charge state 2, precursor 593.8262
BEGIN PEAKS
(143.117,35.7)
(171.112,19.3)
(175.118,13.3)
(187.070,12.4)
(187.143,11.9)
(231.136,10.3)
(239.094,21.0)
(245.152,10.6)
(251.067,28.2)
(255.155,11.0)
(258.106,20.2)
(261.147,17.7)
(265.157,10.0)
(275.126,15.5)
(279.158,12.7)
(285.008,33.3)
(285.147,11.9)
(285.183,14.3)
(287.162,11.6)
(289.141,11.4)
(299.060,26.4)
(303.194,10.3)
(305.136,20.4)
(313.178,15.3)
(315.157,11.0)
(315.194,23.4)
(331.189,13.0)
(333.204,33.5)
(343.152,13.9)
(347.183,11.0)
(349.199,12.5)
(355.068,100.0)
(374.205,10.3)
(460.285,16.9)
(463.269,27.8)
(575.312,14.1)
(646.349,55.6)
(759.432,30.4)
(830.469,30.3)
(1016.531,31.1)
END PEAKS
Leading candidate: GIGQ[+0.9840]AIADTLAR
Estimated confidence: confident
Elemental formula: C50H87N15O18
Matched intensity: 32%
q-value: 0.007
Observed mass: 1185.638 Da
Order not shown by the fragments: G1-I2, G3-Q4, T9-A11
Ions assigned:
BEGIN PEAKS
(143.117,35.7) <a2>
(171.112,19.3) <b2>
(175.118,13.3) <y1>
(187.070,12.4) <n/a>
(187.143,11.9) <n/a>
(231.136,10.3) <n/a>
(239.094,21.0) <n/a>
(245.152,10.6) <n/a>
(251.067,28.2) <n/a>
(255.155,11.0) <n/a>
(258.106,20.2) <int(GQ[+0.9840]A)>
(261.147,17.7) <n/a>
(265.157,10.0) <n/a>
(275.126,15.5) <n/a>
(279.158,12.7) <n/a>
(285.008,33.3) <n/a>
(285.147,11.9) <n/a>
(285.183,14.3) <n/a>
(287.162,11.6) <n/a>
(289.141,11.4) <n/a>
(299.060,26.4) <n/a>
(303.194,10.3) <n/a>
(305.136,20.4) <n/a>
(313.178,15.3) <n/a>
(315.157,11.0) <n/a>
(315.194,23.4) <n/a>
(331.189,13.0) <n/a>
(333.204,33.5) <n/a>
(343.152,13.9) <n/a>
(347.183,11.0) <n/a>
(349.199,12.5) <n/a>
(355.068,100.0) <n/a>
(374.205,10.3) <n/a>
(460.285,16.9) <y4>
(463.269,27.8) <n/a>
(575.312,14.1) <y5>
(646.349,55.6) <y6>
(759.432,30.4) <y7>
(830.469,30.3) <y8>
(1016.531,31.1) <y10>
END PEAKS

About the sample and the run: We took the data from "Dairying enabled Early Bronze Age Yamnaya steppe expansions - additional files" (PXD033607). Sample conditions: organism: Homo sapiens; material: dental calculus. Enzyme used for proteolysis: trypsin. Acquisition details: instrument Q Exactive HF, fragmentation HCD.